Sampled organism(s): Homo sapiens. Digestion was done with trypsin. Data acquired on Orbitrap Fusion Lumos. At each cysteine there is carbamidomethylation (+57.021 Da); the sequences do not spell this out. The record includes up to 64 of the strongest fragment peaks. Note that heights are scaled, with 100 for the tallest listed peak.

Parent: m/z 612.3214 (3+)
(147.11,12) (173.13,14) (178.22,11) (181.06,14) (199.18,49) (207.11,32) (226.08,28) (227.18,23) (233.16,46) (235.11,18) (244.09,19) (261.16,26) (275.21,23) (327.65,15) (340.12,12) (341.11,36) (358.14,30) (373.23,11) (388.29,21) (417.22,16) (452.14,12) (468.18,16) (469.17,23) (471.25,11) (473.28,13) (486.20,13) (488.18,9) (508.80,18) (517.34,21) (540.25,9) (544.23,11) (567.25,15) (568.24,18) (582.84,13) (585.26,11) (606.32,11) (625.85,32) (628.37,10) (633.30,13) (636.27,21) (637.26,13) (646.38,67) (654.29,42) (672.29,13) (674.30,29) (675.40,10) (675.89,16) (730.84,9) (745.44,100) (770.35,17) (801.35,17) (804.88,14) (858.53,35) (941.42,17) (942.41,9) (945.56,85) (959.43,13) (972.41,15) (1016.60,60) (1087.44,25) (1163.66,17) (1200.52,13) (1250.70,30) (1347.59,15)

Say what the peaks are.
147.11: y1 | 275.21: y2 | 388.29: y3 | 517.34: y4 | 646.38: y5 | 745.44: y6 | 373.23: y6++ | 858.53: y7 | 945.56: y8 | 473.28: y8++ | 1016.60: y9 | 508.80: y9++ | 1163.66: y10 | 1250.70: y11 | 625.85: y11++ | 358.14: b3 | 486.20: b4 | 585.26: b5 | 672.29: b6 | 628.37: y5-H2O | 226.08: b2-NH3 | 340.12: b3-H2O | 341.11: b3-NH3 | 468.18: b4-H2O | 469.17: b4-NH3 | 567.25: b5-H2O | 568.24: b5-NH3 | 654.29: b6-H2O | 801.35: b7-H2O | 959.43: b9-H2O | 606.32: p-H2O+++ | 207.11: int(SF-CO) | 235.11: int(SF) | 244.09: int(DQ)

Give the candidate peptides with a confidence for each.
{"QNDQVSFASLVEELKK": "near certain, 99%"}
Probable second peptide in the scan: ILFIFIDSDHTDNQR (3+, m/z 611.97): 227.18: b2 | 417.22: y3 | 633.30: y5 | 770.35: y6 | 972.41: y8 | 1087.44: y9 | 1200.52: y10 | 1347.59: y11